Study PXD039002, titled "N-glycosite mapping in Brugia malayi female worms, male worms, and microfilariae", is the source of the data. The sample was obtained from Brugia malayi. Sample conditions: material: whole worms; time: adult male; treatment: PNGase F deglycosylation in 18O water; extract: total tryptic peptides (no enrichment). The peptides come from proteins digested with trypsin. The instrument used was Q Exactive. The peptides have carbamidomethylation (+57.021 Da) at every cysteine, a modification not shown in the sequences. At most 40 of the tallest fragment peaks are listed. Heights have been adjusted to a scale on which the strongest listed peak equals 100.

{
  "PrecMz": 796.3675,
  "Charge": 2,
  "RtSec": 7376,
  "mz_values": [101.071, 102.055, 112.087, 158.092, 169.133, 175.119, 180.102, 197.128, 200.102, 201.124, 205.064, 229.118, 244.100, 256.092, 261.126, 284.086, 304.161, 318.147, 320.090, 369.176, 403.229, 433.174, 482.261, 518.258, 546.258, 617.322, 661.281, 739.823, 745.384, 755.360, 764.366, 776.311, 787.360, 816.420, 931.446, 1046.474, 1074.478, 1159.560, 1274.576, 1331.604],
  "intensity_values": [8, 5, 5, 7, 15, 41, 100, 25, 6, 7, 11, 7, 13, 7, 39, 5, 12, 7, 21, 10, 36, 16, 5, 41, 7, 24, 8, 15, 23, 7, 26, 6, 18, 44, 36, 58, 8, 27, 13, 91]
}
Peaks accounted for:
175.119 → y1 +R
304.161 → y2 +E
403.229 → y3 +V
518.258 → y4 +D
617.322 → y5 +V
745.384 → y6 +Q
816.420 → y7 +A
931.446 → y8 +D
1046.474 → y9 +D
1159.560 → y10 +L
1274.576 → y11 +D
1331.604 → y12 +G
739.823 → y13++ +M(ox)
261.126 → b2 +LM(ox)
318.147 → b3 +G
433.174 → b4 +D
546.258 → b5 +L
661.281 → b6 +D
776.311 → b7 +D
1074.478 → b10 +AQV
158.092 → y1-NH3
197.128 → b2-CH4SO
369.176 → b4-CH4SO
482.261 → b5-CH4SO
764.366 → precursor-CH4SO++
787.360 → precursor-H2O++
200.102 → internal-AQ
201.124 → internal-DL-CO
205.064 → internal-M(ox)G
229.118 → internal-DL
320.090 → internal-M(ox)GD
101.071 → immonium Q
102.055 → immonium E
112.087 → immonium R-NH3
Best hit: LM(ox)GDLDDAQVDVER (firm, 99%)
Elemental formula: C64H106N18O27S
Calculated mass: 1590.7196 Da
Mass error: +0.6 ppm
Backbone bonds with an ion: 13 of 13
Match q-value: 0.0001
Measured neutral mass: 1590.720 Da